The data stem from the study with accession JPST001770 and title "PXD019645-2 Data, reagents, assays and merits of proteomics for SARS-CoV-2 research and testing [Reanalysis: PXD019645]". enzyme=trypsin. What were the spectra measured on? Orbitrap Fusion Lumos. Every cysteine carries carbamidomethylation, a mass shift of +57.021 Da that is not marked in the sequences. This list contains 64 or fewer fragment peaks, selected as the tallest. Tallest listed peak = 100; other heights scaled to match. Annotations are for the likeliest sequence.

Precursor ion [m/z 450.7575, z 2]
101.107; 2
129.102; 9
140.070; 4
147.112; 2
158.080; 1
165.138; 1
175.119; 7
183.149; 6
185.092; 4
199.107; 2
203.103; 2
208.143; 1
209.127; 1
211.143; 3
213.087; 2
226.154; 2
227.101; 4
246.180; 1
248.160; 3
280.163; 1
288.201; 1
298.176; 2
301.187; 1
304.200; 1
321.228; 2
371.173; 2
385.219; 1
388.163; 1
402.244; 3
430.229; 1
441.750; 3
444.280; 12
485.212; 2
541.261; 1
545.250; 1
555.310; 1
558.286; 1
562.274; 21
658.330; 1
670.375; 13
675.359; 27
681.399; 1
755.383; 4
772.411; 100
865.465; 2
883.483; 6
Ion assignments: 772.411 y6 | 675.359 y5 | 562.274 y4 | 175.119 y1 | 183.149 PL-CO internal | 755.383 y6-NH3 | 402.244 y3 | 441.750 precursor-H2O(2+) | 211.143 PL internal | 226.154 b2 | 321.228 b3-H2O | 101.107 a1 | 371.173 PLC internal | 485.212 PLCN internal | 545.250 y4-NH3 | 388.163 LCN internal | 209.127 b2-NH3 | 288.201 y2 | 658.330 y5-NH3 | 208.143 b2-H2O | 385.219 y3-NH3
Best candidate: KPLCNLR 0.99
Formula: C38H69N13O10S | Precursor error: -0.7 ppm | Matched intensity: 70% | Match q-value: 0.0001 | Residues the ladder does not order: none